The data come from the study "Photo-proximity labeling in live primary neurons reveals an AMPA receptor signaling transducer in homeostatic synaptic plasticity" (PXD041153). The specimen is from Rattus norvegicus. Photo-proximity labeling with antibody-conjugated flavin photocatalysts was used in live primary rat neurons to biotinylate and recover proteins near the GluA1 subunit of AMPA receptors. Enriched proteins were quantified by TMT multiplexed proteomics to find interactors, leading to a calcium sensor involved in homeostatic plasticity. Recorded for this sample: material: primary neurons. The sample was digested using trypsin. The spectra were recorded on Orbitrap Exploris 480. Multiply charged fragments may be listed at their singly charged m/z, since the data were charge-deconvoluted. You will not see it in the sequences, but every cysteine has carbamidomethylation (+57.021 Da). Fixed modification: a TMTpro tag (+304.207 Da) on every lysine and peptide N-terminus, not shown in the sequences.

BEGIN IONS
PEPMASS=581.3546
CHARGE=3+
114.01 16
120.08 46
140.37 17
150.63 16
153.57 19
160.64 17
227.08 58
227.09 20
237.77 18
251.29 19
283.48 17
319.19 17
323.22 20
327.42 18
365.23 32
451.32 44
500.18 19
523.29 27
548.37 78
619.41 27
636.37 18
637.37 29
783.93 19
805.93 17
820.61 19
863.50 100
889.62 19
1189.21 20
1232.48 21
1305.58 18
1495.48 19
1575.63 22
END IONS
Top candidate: M[Oxidation]ALLNIFAPK
Conf.: very strong, 99%
Also possible: none close
Modifications: oxidation on M1; Precursor error: -2.2 ppm; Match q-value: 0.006; Observed mass: 1741.042 Da; Residues whose order the peaks leave open: M1-A2, L4-N5, I6-F7
Peak identities:
863.50	b_5
548.37	y_2
120.08	Imm-F
451.32	y_1
523.29	b_2
619.41	y_3
636.37	b_3